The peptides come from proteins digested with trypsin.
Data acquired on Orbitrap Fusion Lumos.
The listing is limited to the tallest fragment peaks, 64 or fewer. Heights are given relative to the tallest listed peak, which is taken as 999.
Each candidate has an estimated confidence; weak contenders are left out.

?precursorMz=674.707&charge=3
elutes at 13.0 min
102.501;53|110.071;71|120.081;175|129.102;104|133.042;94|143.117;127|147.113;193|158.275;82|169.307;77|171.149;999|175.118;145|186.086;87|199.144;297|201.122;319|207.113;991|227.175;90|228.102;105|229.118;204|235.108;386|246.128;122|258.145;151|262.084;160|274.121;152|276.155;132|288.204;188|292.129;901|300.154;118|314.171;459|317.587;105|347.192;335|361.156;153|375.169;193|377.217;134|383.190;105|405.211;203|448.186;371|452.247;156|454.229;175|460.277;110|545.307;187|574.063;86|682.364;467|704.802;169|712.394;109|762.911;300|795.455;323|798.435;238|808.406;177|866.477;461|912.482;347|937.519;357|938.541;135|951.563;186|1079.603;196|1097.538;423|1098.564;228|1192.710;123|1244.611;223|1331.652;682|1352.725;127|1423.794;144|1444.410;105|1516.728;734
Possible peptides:
1. VVDLATAC[Carbamidomethyl]IQHLQLIAEK, probability 0.99
Mods: carbamidomethylation on C8
Monoisotopic mass: 2021.0979 Da
Intensity explained: 31%
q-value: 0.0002
Measured neutral mass: 2021.099 Da
Order taken from the database: H11-L14
Peak annotations:
110.07: immonium H
129.10: y1-H2O
133.04: immonium C(cam)
147.11: y1
171.15: a2
199.14: b2
258.15: y2-H2O
276.16: y2
300.15: internal DLA
314.17: b3
347.19: y3
460.28: y4
712.39: y12(2+)
762.91: y13(2+)
798.44: y14(2+)
912.48: y16(2+)
951.56: y8
1079.60: y9
1192.71: y10
1352.73: y11
1423.79: y12